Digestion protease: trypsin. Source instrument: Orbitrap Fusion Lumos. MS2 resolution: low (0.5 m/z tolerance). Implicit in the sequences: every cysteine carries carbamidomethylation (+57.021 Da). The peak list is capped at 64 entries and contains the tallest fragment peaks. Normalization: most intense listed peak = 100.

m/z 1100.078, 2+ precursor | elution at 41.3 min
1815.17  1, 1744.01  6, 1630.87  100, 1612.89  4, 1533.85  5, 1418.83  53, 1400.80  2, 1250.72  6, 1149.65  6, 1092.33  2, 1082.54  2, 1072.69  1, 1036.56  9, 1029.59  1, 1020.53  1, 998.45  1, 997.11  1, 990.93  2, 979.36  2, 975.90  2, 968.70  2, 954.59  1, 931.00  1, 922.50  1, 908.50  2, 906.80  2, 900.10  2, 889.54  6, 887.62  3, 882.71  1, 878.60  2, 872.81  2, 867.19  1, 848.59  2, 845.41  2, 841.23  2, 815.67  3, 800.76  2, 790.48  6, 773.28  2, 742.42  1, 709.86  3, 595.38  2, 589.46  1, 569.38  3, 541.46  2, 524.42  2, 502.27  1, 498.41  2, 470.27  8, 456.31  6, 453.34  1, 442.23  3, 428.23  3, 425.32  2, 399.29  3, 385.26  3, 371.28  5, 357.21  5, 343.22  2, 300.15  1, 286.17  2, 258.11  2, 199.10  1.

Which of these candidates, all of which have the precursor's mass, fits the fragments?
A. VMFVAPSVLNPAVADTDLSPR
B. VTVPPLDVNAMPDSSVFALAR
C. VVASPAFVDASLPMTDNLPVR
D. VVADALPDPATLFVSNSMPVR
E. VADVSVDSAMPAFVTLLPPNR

It is D, VVADALPDPATLFVSNSMPVR.

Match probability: 99%
Peak identities:
ion	m/z
y15	1630.87
y13	1418.83
y9	1036.56
y10	1149.65
y11	1250.72
y8	889.54
b5	456.31
y7	790.48
y16	1744.01
a4	357.21
y14	1533.85
y3	371.28
y15-H2O	1612.89
a5	428.23
b6	569.38
y13++	709.86
b4	385.26
a6	541.46
y16++	872.81